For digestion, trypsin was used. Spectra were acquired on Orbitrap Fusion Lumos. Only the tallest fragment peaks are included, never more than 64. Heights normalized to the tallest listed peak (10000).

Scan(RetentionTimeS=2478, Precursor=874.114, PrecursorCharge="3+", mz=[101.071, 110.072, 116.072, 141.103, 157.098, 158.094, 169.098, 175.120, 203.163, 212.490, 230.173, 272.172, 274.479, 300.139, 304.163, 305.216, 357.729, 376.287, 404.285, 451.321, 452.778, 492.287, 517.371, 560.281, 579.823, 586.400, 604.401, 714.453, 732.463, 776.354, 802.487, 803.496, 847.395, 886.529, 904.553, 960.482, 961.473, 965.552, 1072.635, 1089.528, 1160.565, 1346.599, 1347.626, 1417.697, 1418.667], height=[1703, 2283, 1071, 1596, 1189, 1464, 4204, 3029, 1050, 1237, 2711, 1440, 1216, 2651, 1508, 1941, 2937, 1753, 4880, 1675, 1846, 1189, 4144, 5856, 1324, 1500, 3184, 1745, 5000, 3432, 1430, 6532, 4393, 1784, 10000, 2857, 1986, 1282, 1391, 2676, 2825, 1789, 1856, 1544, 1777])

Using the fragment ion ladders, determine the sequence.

The neutral mass of the precursor (m/z 874.114, 3+) is 2619.320 Da.

Stepping through the y ions from the C-terminus, beginning from water plus a proton (19.018):
y1 175.120: +156.102 = R
y2 304.163: +129.043 = E
y4 560.281: +256.118 = maybe Q + Q
y6 776.354: +216.073 = a gap, perhaps D + T, or E + S
y7 847.395: +71.041 = A
y8 960.482: +113.087 = L/I
y9 1089.528: +129.046 = E
y10 1160.565: +71.037 = A
Gap between the last y ion and the whole peptide (MH+): 1459.76 = unidentified residues

From the N-terminus, the b series, with one proton (1.007) as its origin:
b1 404.285: +403.278 = V with the terminal +304.21
b2 517.371: +113.086 = L/I
b3 604.401: +87.030 = S
b4 732.463: +128.062 = Q
b5 803.496: +71.033 = A
b6 904.553: +101.057 = T
b8 1072.635: +168.082 = a gap, perhaps A + P

Across the two ladders, b 1072.635 to the complement of y 1160.565: 388.13 = unidentified residues

What the steps support is [+304.2071]-VLSQAT{168.082}{388.13}AELA{216.073}{256.118}ER; they leave the rest open. Read L as L or I.

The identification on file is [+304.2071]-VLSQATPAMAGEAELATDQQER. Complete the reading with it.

- PA: calculated 168.090, observed 168.082
- MAGE: calculated 388.142, observed 388.13
- TD: calculated 216.075, observed 216.073
- QQ: calculated 256.117, observed 256.118
The peptide's calculated mass is 2619.313 Da.

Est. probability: 0.99
Labelled peaks:
mz,ion
101.071,imm Q
141.103,PA-CO internal
158.094,y1-NH3
169.098,PA internal
175.120,y1
300.139,PAM internal
304.163,y2
305.216,cleaved tag
376.287,a1
404.285,b1
517.371,b2
560.281,y4
586.400,b3-H2O
604.401,b3
714.453,b4-H2O
732.463,b4
776.354,y6
803.496,b5
847.395,y7
886.529,b6-H2O
904.553,b6
960.482,y8
1072.635,b8
1089.528,y9
1160.565,y10